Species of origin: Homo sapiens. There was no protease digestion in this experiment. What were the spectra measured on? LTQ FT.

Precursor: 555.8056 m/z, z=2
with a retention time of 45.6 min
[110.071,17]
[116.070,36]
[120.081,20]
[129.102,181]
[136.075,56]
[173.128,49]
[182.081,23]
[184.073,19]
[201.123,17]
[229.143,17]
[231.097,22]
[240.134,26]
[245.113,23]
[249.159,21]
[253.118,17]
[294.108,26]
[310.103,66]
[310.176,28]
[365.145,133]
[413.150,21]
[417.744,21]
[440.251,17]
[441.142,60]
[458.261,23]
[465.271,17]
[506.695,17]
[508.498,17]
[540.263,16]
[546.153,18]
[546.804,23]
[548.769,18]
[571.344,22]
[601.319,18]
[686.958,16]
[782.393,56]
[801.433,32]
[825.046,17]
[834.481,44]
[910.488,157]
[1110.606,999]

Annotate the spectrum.
y1 (182.081) | y2 (310.176) | y4 (540.263) | y6 (782.393) | y7 (910.488) | b2 (201.123) | b4 (458.261) | b5 (571.344) | b7 (801.433) | b8++ (465.271) | b4-H2O (440.251) | a2 (173.128) | prec-H2O++ (546.804) | prec (1110.606) | immonium Y (136.075)

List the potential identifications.
SLKEITEKY
Estimated confidence: firm